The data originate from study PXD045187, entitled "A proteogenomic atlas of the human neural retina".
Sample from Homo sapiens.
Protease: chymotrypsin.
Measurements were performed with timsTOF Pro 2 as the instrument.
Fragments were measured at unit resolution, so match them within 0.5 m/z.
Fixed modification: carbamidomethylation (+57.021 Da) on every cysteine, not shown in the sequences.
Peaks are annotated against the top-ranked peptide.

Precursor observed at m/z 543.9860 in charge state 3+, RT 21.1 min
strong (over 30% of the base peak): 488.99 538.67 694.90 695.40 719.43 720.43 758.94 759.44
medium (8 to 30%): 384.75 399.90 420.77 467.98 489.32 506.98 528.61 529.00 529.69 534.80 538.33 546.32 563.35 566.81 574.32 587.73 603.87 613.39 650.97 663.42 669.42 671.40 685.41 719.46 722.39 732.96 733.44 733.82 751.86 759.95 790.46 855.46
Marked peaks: 758.94 -> y13^2; 719.43 -> y6; 694.90 -> y12^2; 488.99 -> b13^3; 790.46 -> y7; 420.77 -> b7^2; 732.96 -> b13^2; 538.33 -> prec-H2O^3; 563.35 -> y4; 546.32 -> y4-NH3; 574.32 -> y10^2
Candidate peptides:
1. IKKIQNDAGVRIQF (confident, 99%)
Mods: none
Chemical formula: C73H124N22O20
Monoisotopic mass: 1628.9362 Da
Error: -0.0 ppm
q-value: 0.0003
Neutral mass: 1628.936 Da
Residues the ladder does not order: K3-I4, Q5-D7, G9-V10, R11-Q13